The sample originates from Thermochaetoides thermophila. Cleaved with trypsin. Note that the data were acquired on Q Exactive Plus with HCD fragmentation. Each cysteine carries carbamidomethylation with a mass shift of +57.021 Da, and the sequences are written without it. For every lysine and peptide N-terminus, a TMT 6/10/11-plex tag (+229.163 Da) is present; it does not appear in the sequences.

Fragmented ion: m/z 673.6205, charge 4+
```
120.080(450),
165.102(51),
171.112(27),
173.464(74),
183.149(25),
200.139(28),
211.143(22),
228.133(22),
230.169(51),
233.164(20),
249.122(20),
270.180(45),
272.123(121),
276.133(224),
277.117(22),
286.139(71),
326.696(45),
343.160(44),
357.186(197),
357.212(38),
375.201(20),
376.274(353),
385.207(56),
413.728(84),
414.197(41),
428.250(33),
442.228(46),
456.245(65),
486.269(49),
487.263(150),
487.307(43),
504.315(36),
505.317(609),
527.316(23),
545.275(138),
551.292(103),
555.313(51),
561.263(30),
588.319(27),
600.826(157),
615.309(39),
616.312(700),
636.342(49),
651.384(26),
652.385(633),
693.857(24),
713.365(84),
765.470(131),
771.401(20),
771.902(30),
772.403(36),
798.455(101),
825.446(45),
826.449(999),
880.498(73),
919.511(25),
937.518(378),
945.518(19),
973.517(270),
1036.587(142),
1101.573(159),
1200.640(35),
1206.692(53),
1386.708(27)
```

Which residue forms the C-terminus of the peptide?
K, that is, lysine.

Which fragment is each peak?
376.274 y1
505.317 y2
652.385 y3
326.696 y3++
765.470 y4
880.498 y5
937.518 y6
1036.587 y7
1206.692 y9
545.275 b3
616.312 b4
713.365 b5
826.449 b6
973.517 b7
1101.573 b8
1200.640 b9
1386.708 b11
487.307 y2-H2O
919.511 y6-H2O
588.319 a4
798.455 a6
945.518 a7
171.112 int. VA
183.149 int. PI-CO
200.139 int. QV-CO
211.143 int. PI
228.133 int. QV
249.122 int. FE-CO
270.180 int. VGL
272.123 int. AEA
276.133 int. FQ
277.117 int. FE
286.139 int. VAD
343.160 int. ADVG
375.201 int. FQV
385.207 int. VADV
414.197 int. QVAD
486.269 int. PIFQ
120.080 F immonium
230.169 tag ion

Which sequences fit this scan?
DAEAPIFQVADVGLVGDLFEK
Confidence: 0.99

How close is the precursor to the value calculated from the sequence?
Calc. m/z 673.6216, error -1.6 ppm.

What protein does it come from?
Probable electron transfer flavoprotein subunit alpha (CTHT_0034170, G0S648, Chaetomium thermophilum), residues 320 to 340.

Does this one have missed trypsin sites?
No missed cleavages.

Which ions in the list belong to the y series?
y1, y2, y3, y4, y5, y6, y7 and y9.